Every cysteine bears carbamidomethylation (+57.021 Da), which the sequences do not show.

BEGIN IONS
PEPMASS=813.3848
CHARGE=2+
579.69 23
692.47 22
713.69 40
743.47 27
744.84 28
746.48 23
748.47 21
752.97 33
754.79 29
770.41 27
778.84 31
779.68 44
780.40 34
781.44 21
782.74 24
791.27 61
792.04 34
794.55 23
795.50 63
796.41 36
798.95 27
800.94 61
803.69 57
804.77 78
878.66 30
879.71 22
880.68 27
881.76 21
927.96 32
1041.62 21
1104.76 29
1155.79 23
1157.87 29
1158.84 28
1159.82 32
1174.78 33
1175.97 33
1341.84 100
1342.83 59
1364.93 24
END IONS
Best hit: HFGENYVQEFIDK 0.99
Precursor error: +1.8 ppm; Intensity explained: 32%; Cleavages seen: 7 of 12; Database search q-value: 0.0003; Protein: Pyridoxal phosphate homeostasis protein (SELMODRAFT_106172, D8S1G2); Location: 60-72; Taxon: Selaginella moellendorffii
Explained peaks: y6 at 779.68; y7 at 878.66; y8 at 1041.62; y9 at 1155.79; y11 at 1341.84; b6 at 748.47; b9 at 1104.76; b11 at 1364.93; precursor-H2O²⁺ at 804.77; y7 isotope at 879.71; y11 isotope at 1342.83

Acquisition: Sample from Selaginella moellendorffii. Sample details: run type: fraction series; material: green tissue; extract: native protein extract, size exclusion chromatography; fraction: SEC fraction 30. The digestion used trypsin. The instrument in this experiment was Orbitrap Fusion Lumos. MS2 resolution: low (0.5 m/z tolerance).